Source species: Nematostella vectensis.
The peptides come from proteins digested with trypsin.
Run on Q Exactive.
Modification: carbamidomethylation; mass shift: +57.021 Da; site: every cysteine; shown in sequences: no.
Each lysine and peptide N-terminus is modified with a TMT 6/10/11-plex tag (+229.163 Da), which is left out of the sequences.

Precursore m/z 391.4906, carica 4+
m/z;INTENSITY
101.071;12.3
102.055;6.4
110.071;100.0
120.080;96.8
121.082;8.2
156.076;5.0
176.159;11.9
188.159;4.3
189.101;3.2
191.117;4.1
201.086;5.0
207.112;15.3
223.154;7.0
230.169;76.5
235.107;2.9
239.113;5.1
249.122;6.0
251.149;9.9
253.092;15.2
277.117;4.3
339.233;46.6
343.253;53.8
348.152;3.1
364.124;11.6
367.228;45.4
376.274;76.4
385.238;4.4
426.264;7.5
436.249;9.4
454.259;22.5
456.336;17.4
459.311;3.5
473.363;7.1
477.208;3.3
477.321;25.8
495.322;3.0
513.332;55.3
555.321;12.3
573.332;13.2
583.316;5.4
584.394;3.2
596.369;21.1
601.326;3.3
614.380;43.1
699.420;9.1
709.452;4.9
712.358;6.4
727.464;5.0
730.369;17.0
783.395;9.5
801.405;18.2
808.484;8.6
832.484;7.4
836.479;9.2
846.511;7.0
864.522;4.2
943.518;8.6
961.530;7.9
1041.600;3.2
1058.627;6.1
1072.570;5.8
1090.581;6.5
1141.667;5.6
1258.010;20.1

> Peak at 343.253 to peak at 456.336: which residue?
The step is 113.083; leucine or isoleucine (L/I) has residue mass 113.084 and matches it.

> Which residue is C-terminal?
That is lysine (K).

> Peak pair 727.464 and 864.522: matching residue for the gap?
Peak-to-peak difference 137.058; matches histidine (H), residue mass 137.059.

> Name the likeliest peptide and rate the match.
ILQDHLHTK
Conf.: 0.99

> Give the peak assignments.
m/z 101.071: imm. Q
m/z 110.071: imm. H
m/z 230.169: intact tag
m/z 343.253: b1
m/z 376.274: y1
m/z 456.336: b2
m/z 459.311: y2-H2O
m/z 477.321: y2
m/z 584.394: b3
m/z 596.369: y3-H2O
m/z 614.380: y3
m/z 699.420: b4
m/z 709.452: y4-H2O
m/z 727.464: y4
m/z 808.484: a5
m/z 836.479: b5
m/z 846.511: y5-H2O
m/z 864.522: y5
m/z 961.530: y6-H2O
m/z 1090.581: y7-NH3

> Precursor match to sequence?
Using the theoretical m/z of 391.4909, one obtains an error of -0.8 ppm.